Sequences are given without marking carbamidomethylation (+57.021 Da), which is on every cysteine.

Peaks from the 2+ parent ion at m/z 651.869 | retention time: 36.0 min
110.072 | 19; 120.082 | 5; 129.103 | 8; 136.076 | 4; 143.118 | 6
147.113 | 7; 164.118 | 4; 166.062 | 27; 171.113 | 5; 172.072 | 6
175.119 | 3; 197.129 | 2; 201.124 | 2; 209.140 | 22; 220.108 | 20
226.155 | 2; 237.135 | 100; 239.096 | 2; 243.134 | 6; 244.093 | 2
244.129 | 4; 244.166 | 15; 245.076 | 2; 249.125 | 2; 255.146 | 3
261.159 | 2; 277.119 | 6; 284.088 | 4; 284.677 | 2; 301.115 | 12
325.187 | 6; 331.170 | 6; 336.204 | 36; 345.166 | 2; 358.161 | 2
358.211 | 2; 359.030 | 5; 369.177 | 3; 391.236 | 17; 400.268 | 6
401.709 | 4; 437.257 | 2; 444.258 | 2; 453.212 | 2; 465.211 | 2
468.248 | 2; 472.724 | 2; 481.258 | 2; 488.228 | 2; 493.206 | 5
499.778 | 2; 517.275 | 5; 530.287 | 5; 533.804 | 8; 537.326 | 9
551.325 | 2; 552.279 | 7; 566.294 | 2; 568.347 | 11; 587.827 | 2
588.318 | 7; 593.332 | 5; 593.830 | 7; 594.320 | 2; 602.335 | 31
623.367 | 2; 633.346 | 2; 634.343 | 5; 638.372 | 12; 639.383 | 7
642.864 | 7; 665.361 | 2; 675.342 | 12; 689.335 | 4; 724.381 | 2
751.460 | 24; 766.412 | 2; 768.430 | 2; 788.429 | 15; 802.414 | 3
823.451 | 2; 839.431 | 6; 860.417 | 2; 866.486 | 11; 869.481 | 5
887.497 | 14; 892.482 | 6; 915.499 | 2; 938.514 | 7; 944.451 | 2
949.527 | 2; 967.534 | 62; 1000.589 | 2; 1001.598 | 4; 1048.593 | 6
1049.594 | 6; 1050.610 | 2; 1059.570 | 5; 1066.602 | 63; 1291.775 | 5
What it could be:
- VHVTDLTHRPK, high, 99%
Molecular formula: C57H95N19O16
Bonds covered: 10 of 10
Protein: Myeloid cell surface antigen CD33 (CD33, P20138)
Location: 136-146
Taxon: Homo sapiens
Order taken from the database: none
Ions assigned: 110.072 [H immonium]; 129.103 [y1-H2O]; 147.113 [y1]; 201.124 [internal-VT]; 209.140 [a2]; 226.155 [y2-H2O]; 237.135 [b2]; 244.166 [y2]; 336.204 [b3]; 400.268 [y3]; 453.212 [internal-HVTD]; 530.287 [b9^2]; 533.804 [y9^2]; 537.326 [y4]; 552.279 [b5]; 593.332 [y10-H2O^2]; 593.830 [y10-H2O^2 isotope]; 602.335 [y10^2]; 638.372 [y5]; 642.864 [precursor-H2O^2]; 665.361 [b6]; 751.460 [y6]; 766.412 [b7]; 866.486 [y7]; 949.527 [y8-H2O]; 967.534 [y8]; 1048.593 [y9-H2O]; 1049.594 [y9-H2O isotope]; 1059.570 [b9]; 1066.602 [y9]

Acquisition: Biological source: Homo sapiens. Fragmentation method: HCD.